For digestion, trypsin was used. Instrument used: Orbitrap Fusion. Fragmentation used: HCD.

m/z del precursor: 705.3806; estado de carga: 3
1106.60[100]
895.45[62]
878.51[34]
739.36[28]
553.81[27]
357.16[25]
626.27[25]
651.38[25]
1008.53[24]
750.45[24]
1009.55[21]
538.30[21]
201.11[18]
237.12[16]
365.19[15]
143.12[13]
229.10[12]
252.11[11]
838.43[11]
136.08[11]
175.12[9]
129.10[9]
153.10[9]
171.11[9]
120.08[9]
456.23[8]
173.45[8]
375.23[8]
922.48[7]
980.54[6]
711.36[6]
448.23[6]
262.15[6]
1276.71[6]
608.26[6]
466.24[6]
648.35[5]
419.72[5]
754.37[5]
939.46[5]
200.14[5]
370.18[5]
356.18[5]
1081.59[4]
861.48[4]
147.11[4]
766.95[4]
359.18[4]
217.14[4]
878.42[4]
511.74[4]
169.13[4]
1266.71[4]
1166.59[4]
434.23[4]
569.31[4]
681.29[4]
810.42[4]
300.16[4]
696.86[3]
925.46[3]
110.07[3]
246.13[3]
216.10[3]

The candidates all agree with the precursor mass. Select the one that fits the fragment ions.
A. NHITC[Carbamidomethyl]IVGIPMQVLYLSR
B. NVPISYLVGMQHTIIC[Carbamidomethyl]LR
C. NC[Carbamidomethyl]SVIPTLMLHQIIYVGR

Option A: NHITC[Carbamidomethyl]IVGIPMQVLYLSR.

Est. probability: 0.99
Ions assigned:
  110.07 immonium H
  136.08 immonium Y
  143.12 int. GI-CO
  171.11 int. GI
  175.12 y1
  201.11 int. PM-CO
  229.10 int. PM
  252.11 b2
  262.15 y2
  357.16 int. PMQ
  359.18 int. MQV
  365.19 b3
  370.18 b6^2
  375.23 y3
  419.72 b7^2
  448.23 b8^2
  456.23 int. PMQV
  466.24 b4
  538.30 y4
  553.81 y9^2
  569.31 int. PMQVL
  608.26 b5-H2O
  626.27 b5
  651.38 y5
  711.36 a6
  739.36 b6
  750.45 y6
  810.42 a7
  838.43 b7
  861.48 y7-NH3
  878.42 b8-NH3
  878.51 y7
  895.45 b8
  980.54 a9
  1008.53 b9
  1009.55 y8
  1106.60 y9
  1276.71 y11